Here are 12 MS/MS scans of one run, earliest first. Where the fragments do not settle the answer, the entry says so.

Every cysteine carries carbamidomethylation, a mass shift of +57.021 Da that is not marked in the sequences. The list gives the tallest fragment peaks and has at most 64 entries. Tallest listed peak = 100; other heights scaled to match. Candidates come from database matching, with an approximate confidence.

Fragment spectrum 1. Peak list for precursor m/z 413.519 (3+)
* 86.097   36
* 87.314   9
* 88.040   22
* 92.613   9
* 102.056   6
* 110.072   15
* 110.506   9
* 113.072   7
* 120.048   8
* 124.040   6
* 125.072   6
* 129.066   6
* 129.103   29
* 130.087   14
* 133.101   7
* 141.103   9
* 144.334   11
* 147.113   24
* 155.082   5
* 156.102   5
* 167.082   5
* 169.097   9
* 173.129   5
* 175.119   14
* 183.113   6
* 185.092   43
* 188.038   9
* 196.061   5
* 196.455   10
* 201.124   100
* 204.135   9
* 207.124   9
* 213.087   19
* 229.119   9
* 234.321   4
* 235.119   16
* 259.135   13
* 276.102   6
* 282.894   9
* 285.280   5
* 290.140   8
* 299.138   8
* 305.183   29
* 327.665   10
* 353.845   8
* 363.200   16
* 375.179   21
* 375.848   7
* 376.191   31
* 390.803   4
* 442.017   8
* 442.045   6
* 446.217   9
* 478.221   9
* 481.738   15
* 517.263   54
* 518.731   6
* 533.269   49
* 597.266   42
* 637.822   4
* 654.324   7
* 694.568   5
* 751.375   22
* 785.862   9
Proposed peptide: DPAGM[Oxidation]PHPDTGK
Reliability: 99%
Runners-up: -
Molecular formula: C51H79N15O19S | Taxon: Sparus aurata
Labelled peaks: 88.040: a1; 110.072: immonium H; 129.103: y1-H2O; 130.087: y1-NH3; 147.113: y1; 185.092: a2; 204.135: y2; 213.087: b2; 259.135: y5++; 276.102: int AGM[Oxidation]; 305.183: y3; 327.665: y6++; 375.179: y11+++; 376.191: y7++; 446.217: y9-CH4SO++; 478.221: y9++; 517.263: y5; 654.324: y6; 751.375: y7

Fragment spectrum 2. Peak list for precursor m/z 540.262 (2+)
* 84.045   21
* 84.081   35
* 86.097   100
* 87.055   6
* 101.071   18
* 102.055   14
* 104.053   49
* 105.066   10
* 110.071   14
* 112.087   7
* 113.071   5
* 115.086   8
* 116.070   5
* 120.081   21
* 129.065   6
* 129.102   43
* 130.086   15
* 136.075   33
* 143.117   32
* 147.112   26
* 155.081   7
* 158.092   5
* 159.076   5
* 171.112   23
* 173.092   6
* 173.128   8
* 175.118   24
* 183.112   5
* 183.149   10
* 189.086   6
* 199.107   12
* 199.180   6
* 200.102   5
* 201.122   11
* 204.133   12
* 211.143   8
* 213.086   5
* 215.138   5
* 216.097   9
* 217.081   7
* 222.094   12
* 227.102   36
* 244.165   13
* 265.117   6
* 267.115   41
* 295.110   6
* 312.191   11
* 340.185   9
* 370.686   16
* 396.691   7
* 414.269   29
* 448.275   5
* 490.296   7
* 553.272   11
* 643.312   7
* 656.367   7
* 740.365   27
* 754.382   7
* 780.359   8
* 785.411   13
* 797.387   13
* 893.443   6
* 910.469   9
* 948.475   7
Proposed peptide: MYENQPLGK
Reliability: 99%
Runners-up: -
Molecular formula: C47H74N12O15S | Taxon: Sparus aurata
Labelled peaks: 84.045: immonium E-H2O; 84.081: immonium K-NH3; 86.097: immonium L/I; 87.055: immonium N; 101.071: immonium Q; 102.055: immonium E; 104.053: immonium M; 129.102: y1-H2O; 130.086: y1-NH3; 136.075: immonium Y; 147.112: y1; 204.133: y2; 267.115: a2; 295.110: b2; 414.269: y4; 656.367: y6; 785.411: y7; 948.475: y8

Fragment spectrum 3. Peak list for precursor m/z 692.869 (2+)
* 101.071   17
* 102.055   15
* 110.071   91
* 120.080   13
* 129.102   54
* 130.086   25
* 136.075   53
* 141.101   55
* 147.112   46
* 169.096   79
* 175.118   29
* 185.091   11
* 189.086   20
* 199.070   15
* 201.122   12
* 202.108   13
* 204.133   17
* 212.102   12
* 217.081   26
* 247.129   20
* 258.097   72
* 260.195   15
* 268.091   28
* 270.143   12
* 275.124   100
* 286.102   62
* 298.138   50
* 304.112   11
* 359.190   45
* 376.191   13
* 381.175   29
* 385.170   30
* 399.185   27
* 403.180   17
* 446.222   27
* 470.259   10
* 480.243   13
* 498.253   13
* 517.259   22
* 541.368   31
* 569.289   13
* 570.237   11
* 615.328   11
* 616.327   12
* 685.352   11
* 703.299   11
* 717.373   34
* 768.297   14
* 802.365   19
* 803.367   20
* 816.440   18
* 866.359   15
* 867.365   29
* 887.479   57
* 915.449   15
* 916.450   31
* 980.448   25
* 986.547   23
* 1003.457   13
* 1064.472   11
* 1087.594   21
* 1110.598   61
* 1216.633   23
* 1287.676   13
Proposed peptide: PAETVAVTVASPDK
Reliability: 90%
Runners-up: -
Molecular formula: C60H101N15O22
Labelled peaks: 102.055: immonium E; 129.102: y1-H2O; 130.086: y1-NH3; 141.101: a2; 147.112: y1; 169.096: b2; 270.143: a3; 298.138: b3; 359.190: y3; 381.175: b4-H2O; 399.185: b4; 446.222: y4; 470.259: a5; 480.243: b5-H2O; 498.253: b5; 517.259: y5; 569.289: b6; 616.327: y6; 717.373: y7; 816.440: y8; 887.479: y9; 986.547: y10; 1087.594: y11; 1216.633: y12; 1287.676: y13
Probable second peptide in the scan: DTSVIVEM[Oxidation]DNSR, 2+, precursor 691.32. Ions: 175.118: y1; 217.081: b2; 304.112: b3; 376.191: y3; 403.180: b4; 615.328: b6; 866.359: y7

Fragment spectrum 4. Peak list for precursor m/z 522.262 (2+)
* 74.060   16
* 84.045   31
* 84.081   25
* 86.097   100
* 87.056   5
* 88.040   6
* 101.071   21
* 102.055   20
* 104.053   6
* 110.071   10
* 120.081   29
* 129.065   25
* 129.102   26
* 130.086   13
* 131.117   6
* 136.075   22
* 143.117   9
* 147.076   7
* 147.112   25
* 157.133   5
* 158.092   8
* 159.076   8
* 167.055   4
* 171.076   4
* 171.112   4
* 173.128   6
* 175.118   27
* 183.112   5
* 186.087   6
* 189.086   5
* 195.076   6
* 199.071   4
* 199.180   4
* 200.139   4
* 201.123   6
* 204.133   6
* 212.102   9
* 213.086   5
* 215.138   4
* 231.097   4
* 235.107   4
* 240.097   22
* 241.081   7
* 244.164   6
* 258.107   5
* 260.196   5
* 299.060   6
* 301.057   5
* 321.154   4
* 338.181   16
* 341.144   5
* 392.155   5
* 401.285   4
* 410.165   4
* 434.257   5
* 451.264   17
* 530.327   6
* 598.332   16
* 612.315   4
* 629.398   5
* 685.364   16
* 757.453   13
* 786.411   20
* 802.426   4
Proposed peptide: EQTSFLYR
Reliability: 99%
Runners-up: -
Molecular formula: C47H70N12O15 | Taxon: Sparus aurata
Labelled peaks: 74.060: immonium T; 84.045: immonium E-H2O; 86.097: immonium L/I; 101.071: immonium Q; 102.055: a1; 120.081: immonium F; 136.075: immonium Y; 158.092: y1-NH3; 171.076: int TS-H2O; 175.118: y1; 189.086: int TS; 235.107: int SF; 240.097: b2-H2O; 241.081: b2-NH3; 258.107: b2; 321.154: y2-NH3; 338.181: y2; 341.144: b3-H2O; 451.264: y3; 598.332: y4; 685.364: y5; 786.411: y6
Probable second peptide in the scan: TGQGAVELLR, 2+, precursor 522.29. Ions: 159.076: b2; 401.285: y3; 530.327: y4; 629.398: y5; 757.453: y7

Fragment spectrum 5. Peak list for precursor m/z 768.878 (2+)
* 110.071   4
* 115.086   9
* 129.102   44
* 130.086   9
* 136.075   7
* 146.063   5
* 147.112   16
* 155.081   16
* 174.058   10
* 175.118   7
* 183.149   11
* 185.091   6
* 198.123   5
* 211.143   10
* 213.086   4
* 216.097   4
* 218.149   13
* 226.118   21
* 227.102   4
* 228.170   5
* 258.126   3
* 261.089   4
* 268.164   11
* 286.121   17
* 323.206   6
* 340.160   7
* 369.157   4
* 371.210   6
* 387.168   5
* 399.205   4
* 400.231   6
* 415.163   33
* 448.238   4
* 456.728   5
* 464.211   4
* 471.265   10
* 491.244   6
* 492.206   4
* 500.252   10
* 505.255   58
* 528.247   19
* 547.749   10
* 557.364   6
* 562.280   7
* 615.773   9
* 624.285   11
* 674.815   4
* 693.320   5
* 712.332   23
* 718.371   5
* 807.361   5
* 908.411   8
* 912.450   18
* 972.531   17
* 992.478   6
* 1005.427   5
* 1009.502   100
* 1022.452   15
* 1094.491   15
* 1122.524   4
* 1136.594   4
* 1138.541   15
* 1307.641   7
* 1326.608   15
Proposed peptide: LPGMEPPNTEAPQR
Reliability: 99%
Runners-up: -
Molecular formula: C65H105N19O22S | Taxon: Sparus aurata
Labelled peaks: 155.081: int PG; 175.118: y1; 183.149: a2; 198.123: int PQ-CO; 211.143: b2; 216.097: int NT; 226.118: int PQ; 227.102: int EP; 261.089: int ME; 268.164: b3; 286.121: int PGM; 371.210: a4; 399.205: b4; 400.231: y3; 415.163: int PGME; 456.728: y8++; 471.265: y4; 500.252: a5; 505.255: y9++; 528.247: b5; 712.332: y13++; 912.450: y8; 992.478: y9-NH3; 1009.502: y9; 1138.541: y10; 1326.608: y12

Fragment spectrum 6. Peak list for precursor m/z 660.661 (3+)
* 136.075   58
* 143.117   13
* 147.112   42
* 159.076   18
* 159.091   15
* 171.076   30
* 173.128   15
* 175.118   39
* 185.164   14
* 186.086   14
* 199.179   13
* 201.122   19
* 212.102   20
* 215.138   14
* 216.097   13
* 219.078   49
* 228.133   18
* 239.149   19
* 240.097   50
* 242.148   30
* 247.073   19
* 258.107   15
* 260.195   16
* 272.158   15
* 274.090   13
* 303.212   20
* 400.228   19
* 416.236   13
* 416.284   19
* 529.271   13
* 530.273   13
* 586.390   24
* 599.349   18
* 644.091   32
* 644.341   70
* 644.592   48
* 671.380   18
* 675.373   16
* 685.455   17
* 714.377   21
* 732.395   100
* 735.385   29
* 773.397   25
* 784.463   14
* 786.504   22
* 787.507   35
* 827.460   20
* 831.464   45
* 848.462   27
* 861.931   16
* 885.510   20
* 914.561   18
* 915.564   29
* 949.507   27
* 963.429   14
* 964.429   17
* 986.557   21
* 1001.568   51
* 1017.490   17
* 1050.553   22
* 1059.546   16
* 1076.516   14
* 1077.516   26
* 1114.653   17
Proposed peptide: EQSNDEYLGLVGGTVDRK
Reliability: 90%
Runners-up: -
Molecular formula: C83H134N24O32 | Taxon: Sparus aurata
Labelled peaks: 136.075: immonium Y; 147.112: y1; 216.097: int GGT; 240.097: b2-H2O; 258.107: b2; 303.212: y2; 400.228: y3-H2O; 416.236: y8++; 675.373: y6; 732.395: y7; 831.464: y8; 861.931: y16++; 1001.568: y10; 1114.653: y11

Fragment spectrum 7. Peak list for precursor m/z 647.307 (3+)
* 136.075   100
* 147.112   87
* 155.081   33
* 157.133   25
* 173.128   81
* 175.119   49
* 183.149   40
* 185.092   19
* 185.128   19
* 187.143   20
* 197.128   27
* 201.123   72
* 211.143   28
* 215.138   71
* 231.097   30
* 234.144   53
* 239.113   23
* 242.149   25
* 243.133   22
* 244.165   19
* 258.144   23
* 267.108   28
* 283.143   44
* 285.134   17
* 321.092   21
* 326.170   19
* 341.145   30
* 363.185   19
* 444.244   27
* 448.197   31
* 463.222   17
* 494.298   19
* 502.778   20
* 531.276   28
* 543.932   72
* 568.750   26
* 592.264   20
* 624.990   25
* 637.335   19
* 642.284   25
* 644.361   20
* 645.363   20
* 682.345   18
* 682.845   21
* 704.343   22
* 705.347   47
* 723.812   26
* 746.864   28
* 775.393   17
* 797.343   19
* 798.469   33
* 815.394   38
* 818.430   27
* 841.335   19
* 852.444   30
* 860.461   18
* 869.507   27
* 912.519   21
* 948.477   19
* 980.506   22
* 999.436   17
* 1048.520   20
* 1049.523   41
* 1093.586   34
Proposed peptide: YFHETEEARPADFLSK
Reliability: 90%
Runners-up: -
Molecular formula: C88H126N22O28 | Taxon: Sparus aurata
Labelled peaks: 136.075: immonium Y; 147.112: y1; 234.144: y2; 283.143: a2; 448.197: b3; 494.298: y4; 502.778: y9++; 543.932: y14+++; 682.345: y12++; 682.845: y12++ 13C; 723.812: b12++; 746.864: y13++; 797.343: b13++; 815.394: y14++

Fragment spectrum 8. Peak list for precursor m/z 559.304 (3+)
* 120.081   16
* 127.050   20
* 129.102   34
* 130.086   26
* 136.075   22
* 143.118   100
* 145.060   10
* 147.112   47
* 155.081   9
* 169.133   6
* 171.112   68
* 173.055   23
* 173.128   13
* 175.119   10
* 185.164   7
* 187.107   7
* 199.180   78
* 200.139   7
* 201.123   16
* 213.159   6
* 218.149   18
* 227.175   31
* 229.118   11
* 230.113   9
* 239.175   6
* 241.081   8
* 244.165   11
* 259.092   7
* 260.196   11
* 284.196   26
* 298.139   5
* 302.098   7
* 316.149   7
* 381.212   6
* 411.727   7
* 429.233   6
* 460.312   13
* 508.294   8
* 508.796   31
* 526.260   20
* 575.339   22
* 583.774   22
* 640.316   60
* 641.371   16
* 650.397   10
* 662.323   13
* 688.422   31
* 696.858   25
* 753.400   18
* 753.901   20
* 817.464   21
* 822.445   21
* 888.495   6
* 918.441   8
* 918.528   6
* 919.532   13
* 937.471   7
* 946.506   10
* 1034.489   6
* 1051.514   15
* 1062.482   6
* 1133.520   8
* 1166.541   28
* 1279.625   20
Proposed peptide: AVLILDNDGDRLYAK
Reliability: 99%
Runners-up: -
Molecular formula: C74H122N20O24 | Taxon: Sparus aurata
Labelled peaks: 129.102: y1-H2O; 130.086: y1-NH3; 136.075: immonium Y; 143.118: a2; 145.060: int DG-CO; 147.112: y1; 171.112: b2; 173.055: int DG; 185.164: int VL-CO; 199.180: int LI-CO; 200.139: y2-H2O; 201.123: y2-NH3; 213.159: int VL; 218.149: y2; 227.175: int LI; 229.118: int LD; 284.196: b3; 381.212: y3; 411.727: y7++; 526.260: y9++; 583.774: y10++; 640.316: y11++; 650.397: y5; 696.858: y12++; 753.400: y13++; 753.901: y13++ 13C; 822.445: y7; 937.471: y8; 1034.489: y9-NH3; 1051.514: y9; 1166.541: y10; 1279.625: y11

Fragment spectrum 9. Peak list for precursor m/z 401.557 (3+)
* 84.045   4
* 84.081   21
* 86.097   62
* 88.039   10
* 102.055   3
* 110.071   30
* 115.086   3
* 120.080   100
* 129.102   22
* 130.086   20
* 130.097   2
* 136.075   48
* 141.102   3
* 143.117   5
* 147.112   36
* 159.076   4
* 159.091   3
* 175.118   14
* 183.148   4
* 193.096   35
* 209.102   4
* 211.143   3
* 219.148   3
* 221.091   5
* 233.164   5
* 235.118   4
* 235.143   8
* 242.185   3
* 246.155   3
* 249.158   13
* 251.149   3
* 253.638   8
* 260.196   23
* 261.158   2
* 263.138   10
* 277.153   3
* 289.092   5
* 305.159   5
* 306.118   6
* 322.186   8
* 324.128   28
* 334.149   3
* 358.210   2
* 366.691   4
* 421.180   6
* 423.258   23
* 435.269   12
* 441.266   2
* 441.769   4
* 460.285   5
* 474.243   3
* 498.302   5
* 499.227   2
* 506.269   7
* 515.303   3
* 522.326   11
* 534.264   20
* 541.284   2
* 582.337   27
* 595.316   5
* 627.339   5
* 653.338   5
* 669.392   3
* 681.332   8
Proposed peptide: DAHPLFVYLK
Reliability: 99%
Runners-up: -
Molecular formula: C59H87N13O14
Labelled peaks: 84.081: immonium K-NH3; 86.097: immonium L/I; 88.039: a1; 110.071: immonium H; 120.080: immonium F; 129.102: y1-H2O; 130.086: y1-NH3; 136.075: immonium Y; 147.112: y1; 159.076: a2; 183.148: int PL-CO; 209.102: int AH; 211.143: int PL; 233.164: int LF-CO; 235.118: int HP; 235.143: int VY-CO; 242.185: y2-H2O; 249.158: int YL-CO; 260.196: y2; 261.158: int LF; 263.138: int VY; 277.153: int YL; 306.118: b3-H2O; 324.128: b3; 358.210: int PLF; 421.180: b4; 423.258: y3; 506.269: a5; 522.326: y4; 534.264: b5; 653.338: a6; 669.392: y5; 681.332: b6

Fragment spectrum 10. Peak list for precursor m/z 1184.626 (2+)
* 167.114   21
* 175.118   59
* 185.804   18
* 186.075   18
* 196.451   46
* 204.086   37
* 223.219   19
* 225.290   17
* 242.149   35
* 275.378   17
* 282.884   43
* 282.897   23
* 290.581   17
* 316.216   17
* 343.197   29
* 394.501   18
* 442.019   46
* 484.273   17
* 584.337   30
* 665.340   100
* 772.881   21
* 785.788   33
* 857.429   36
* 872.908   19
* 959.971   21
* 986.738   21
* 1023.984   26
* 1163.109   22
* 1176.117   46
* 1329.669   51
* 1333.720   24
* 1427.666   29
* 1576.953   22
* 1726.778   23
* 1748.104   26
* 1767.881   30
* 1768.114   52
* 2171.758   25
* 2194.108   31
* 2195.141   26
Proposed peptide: IQTLQLQVDEAEERELAVQR
Reliability: 90%
Runners-up: -
Molecular formula: C100H170N30O36 | Taxon: Sparus aurata
Labelled peaks: 175.118: y1; 242.149: b2; 343.197: b3; 584.337: b5; 665.340: y11++; 1176.117: p-NH3++; 1329.669: y11; 1427.666: y12-NH3; 1767.881: y15-NH3; 2194.108: b19

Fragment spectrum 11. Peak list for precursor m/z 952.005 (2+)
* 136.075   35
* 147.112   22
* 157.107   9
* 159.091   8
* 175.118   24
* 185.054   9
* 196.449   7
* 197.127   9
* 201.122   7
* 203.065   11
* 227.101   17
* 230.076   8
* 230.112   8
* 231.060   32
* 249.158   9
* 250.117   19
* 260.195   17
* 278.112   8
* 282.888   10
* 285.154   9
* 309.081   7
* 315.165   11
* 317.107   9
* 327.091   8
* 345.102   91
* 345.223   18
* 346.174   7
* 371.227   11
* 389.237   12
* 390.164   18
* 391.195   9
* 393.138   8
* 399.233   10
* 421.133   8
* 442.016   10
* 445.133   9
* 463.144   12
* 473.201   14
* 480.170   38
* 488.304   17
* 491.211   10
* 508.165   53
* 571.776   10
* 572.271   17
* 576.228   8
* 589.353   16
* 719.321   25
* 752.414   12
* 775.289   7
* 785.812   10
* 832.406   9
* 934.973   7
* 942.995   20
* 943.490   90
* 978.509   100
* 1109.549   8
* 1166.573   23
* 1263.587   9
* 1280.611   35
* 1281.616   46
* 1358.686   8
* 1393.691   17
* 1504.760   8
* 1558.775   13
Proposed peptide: RIESAVSQMQSVIELGR
Reliability: 60%
Runners-up: -
Labelled peaks: 157.107: y1-H2O; 175.118: y1; 345.223: y3; 399.233: b3; 942.995: p-H2O++; 943.490: p-NH3++; 1504.760: y14; 1558.775: b14
Probable second peptide in the scan: DDNYINGMPEYTVEIK, 2+, precursor 950.93. Ions: 147.112: y1; 231.060: b2; 260.195: y2; 345.102: b3; 389.237: y3; 488.304: y4; 508.165: b4; 589.353: y5; 752.414: y6; 978.509: y8; 1109.549: y9; 1166.573: y10; 1280.611: y11; 1393.691: y12

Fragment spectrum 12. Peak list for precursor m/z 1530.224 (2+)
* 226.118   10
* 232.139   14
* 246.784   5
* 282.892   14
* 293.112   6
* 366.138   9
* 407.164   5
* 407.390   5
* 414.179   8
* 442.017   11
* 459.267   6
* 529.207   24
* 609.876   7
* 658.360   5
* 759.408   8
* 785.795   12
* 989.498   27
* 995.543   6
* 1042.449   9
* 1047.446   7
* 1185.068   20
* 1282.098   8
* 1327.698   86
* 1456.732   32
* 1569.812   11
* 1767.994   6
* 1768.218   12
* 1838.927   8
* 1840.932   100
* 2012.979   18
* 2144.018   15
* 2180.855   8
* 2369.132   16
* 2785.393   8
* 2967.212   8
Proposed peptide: GVYEQNPQMGDPSSLEPQITETAQNIGR
Reliability: 90%
Runners-up: -
Molecular formula: C128H203N37O48S | Taxon: Sparus aurata
Labelled peaks: 226.118: int PQ; 232.139: y2; 293.112: int YE; 414.179: int PQMG; 459.267: y4; 529.207: int PQMGD; 658.360: y6; 759.408: y7; 989.498: y9; 1047.446: b9; 1185.068: y22++; 1327.698: y12; 1456.732: y13; 1569.812: y14; 1840.932: y17; 2012.979: y19; 2144.018: y20; 2369.132: y22

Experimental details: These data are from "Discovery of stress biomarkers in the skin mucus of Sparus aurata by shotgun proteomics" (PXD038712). The biological material was derived from Sparus aurata. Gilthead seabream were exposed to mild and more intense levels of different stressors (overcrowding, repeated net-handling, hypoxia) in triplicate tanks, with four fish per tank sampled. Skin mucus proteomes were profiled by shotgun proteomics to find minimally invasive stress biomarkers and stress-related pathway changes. Recorded for this sample: material: skin mucus; treatment: hypoxia. Enzyme: trypsin. Measurements were performed with Q Exactive as the instrument.